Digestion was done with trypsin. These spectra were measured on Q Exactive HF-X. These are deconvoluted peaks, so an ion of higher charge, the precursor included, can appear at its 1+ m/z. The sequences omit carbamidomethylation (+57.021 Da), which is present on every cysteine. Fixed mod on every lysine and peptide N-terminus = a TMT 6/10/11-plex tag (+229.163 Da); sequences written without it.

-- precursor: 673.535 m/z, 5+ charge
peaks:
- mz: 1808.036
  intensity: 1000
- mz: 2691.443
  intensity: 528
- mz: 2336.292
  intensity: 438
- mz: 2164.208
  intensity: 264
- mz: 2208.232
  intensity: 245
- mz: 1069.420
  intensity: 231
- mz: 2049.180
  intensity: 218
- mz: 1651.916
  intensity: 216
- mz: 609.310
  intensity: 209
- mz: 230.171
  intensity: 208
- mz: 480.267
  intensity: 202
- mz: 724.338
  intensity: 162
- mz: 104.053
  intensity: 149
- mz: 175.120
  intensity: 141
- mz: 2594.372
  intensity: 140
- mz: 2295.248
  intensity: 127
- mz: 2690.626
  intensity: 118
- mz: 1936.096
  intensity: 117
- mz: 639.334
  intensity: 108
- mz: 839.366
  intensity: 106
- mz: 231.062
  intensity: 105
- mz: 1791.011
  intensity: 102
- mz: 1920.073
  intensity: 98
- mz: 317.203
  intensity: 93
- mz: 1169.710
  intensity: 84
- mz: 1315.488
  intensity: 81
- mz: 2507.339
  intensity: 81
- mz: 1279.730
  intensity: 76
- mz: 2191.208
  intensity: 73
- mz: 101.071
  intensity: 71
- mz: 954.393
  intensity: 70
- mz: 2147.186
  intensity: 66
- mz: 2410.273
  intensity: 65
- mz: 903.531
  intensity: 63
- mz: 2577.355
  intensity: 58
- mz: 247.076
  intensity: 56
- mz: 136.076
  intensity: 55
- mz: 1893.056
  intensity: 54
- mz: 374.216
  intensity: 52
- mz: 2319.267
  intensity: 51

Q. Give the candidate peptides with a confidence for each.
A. SYEDDDDMDLQPNKQKDQHAGAR, almost certain, 99%

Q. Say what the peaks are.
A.
101.071: Imm-Q
104.053: Imm-M
136.076: Imm-Y
175.120: y1
230.171: intact tag
231.062: int DD
247.076: int DM
317.203: b1
374.216: y4
480.267: b2
609.310: b3
639.334: y6
724.338: b4
839.366: b5
954.393: b6
1069.420: b7
1169.710: int PNKQKD
1315.488: b9
1791.011: y12-NH3
1808.036: y12
1936.096: y13
2049.180: y14
2147.186: y15-NH3
2164.208: y15
2295.248: y16
2410.273: y17

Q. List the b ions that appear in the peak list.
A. b1, b2, b3, b4, b5, b6, b7 and b9.

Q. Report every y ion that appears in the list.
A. y1, y4, y6, y12, y13, y14, y15, y16 and y17.

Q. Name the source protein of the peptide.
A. Mini-chromosome maintenance complex-binding protein (MCMBP, Q9BTE3), residues 167 to 189.

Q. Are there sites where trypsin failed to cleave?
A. 2, namely after K14 and K16.